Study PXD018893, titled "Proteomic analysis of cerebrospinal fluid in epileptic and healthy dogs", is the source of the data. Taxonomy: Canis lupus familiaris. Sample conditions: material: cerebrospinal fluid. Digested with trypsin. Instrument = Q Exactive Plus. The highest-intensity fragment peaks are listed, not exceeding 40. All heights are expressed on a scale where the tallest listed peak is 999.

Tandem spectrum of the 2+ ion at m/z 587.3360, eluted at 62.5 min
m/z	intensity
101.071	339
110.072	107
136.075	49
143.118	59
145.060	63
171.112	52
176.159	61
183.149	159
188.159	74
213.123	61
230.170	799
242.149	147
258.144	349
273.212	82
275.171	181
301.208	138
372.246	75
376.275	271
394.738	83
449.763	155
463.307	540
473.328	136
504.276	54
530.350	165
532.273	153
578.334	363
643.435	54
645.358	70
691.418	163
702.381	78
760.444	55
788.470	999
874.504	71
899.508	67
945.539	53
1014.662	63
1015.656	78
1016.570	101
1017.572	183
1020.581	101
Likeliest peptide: SGLQPLDSK[TMT6plex]
Reliability: 99%
Close rivals: none
Modified residues: a TMT 6/10/11-plex tag on K9
Precursor mass error: -2.5 ppm
Matched intensity: 65%
Bond coverage: 7 of 8
Taxon: Canis lupus
Fragment matches:
101.071	339	imm(Q)
110.072	107	none
136.075	49	none
143.118	59	internal GL-CO
145.060	63	b2
171.112	52	internal GL
176.159	61	none
183.149	159	none
188.159	74	none
213.123	61	none
230.170	799	cleaved tag
242.149	147	internal LQ
258.144	349	b3
273.212	82	none
275.171	181	none
301.208	138	none
372.246	75	none
376.275	271	y1
394.738	83	y5^2+
449.763	155	y6-H2O^2+
463.307	540	y2
473.328	136	none
504.276	54	none
530.350	165	none
532.273	153	none
578.334	363	y3
643.435	54	none
645.358	70	none
691.418	163	y4
702.381	78	none
760.444	55	none
788.470	999	y5
874.504	71	none
899.508	67	y6-NH3
945.539	53	none
1014.662	63	none
1015.656	78	none
1016.570	101	none
1017.572	183	none
1020.581	101	none